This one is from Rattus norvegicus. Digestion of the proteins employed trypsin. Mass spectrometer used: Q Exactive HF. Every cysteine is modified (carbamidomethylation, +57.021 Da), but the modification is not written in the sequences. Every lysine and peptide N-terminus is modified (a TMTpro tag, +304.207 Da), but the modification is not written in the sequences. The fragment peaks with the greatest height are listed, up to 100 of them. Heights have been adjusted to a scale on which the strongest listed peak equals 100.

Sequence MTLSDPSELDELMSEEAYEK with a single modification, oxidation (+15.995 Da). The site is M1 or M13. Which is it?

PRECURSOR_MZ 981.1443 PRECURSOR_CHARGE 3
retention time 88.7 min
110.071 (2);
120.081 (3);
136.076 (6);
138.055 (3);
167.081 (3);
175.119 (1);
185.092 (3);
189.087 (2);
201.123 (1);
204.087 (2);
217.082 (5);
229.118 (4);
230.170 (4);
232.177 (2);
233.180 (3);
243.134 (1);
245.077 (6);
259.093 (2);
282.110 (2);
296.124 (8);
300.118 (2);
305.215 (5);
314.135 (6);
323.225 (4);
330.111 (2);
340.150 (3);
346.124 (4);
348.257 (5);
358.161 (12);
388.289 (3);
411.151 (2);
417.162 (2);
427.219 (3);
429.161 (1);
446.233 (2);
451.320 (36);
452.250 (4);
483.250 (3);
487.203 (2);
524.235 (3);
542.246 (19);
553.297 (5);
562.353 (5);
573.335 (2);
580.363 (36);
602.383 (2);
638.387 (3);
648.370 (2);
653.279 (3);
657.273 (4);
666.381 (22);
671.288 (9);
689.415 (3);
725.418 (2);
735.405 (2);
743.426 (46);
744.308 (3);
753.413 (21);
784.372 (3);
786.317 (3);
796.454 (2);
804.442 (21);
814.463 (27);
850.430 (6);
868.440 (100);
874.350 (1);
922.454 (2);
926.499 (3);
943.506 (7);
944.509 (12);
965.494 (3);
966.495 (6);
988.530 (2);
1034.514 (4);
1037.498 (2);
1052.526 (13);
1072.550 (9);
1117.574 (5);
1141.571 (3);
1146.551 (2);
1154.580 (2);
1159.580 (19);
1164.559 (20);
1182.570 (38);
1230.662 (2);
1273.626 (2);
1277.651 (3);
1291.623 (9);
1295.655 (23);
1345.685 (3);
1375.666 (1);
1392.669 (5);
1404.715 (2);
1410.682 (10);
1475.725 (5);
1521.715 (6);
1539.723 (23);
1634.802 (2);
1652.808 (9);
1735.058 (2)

A modification at M1 accounts for b3 at 666.381, b4 at 753.413 and b5 at 868.440, whereas one at M13 does not. The site of modification is M1; the peptide is M[Oxidation]TLSDPSELDELMSEEAYEK.

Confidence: 0.99
Fragment annotation: y1 at 451.320; y2 at 580.363; y3 at 743.426; y4 at 814.463; y5 at 943.506; y6 at 1072.550; y7 at 1159.580; y15++ at 1037.498; b1 at 452.250; b2 at 553.297; b3 at 666.381; b4 at 753.413; b5 at 868.440; b6 at 965.494; b7 at 1052.526; y2-H2O at 562.353; y3-H2O at 725.418; y4-H2O at 796.454; y7-H2O at 1141.571; b3-CH4SO at 602.383; b3-H2O at 648.370; b4-CH4SO at 689.415; b4-H2O at 735.405; b5-CH4SO at 804.442; b5-H2O at 850.430; b7-CH4SO at 988.530; b7-H2O at 1034.514; b8-CH4SO at 1117.574; b9-CH4SO at 1230.662; b10-CH4SO at 1345.685; a3 at 638.387; int(PS-H2O) at 167.081; int(PS) at 185.092; int(SE-CO) at 189.087; int(LS) at 201.123; int(SE) at 217.082; int(LD) at 229.118; int(EL) at 243.134; int(DE) at 245.077; int(EE) at 259.093; int(SDP-H2O) at 282.110; int(PSE-H2O) at 296.124; int(SDP) at 300.118; int(PSE) at 314.135; int(ELD-H2O) at 340.150; int(SEE) at 346.124; int(ELD) at 358.161; int(SEEA) at 417.162; int(PSEL) at 427.219; int(DPSE) at 429.161; int(ELDE) at 487.203; int(PSELD) at 542.246; int(PSELDE) at 671.288; immonium Y at 136.076; cleaved tag at 305.215